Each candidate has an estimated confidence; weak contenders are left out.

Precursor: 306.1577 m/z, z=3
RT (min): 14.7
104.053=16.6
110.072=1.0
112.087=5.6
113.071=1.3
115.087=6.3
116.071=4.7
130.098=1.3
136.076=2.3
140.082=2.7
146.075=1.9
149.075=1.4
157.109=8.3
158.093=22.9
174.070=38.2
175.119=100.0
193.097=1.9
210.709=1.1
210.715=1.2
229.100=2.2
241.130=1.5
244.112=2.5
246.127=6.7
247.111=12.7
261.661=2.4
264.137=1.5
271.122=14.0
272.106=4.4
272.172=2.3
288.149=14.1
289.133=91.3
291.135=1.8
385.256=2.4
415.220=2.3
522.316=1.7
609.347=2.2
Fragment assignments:
  110.072 imm(H)
  112.087 imm(R-NH3)
  136.076 imm(Y)
  157.109 y1-H2O
  158.093 y1-NH3
  175.119 y1
  261.661 y4++
  272.172 y2
  385.256 y3
  415.220 y7++
  522.316 y4
  609.347 y5
Best match: SGYSHLPR [0.90]
PTMs: none | Theoretical neutral mass: 915.4563 Da | Error: -5.4 ppm | Cleavages seen: 6 of 7 | Protein match: Inactive rhomboid protein 2 (RHBDF2, Q6PJF5) | Position in protein: 227-234 | Organism: Homo sapiens

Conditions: The sample was sourced from Homo sapiens. Experimental condition: strain: U2OS; material: cells; method: Q Exactive HF; fraction: F3. Cleaved with trypsin. Fragmentation type: HCD.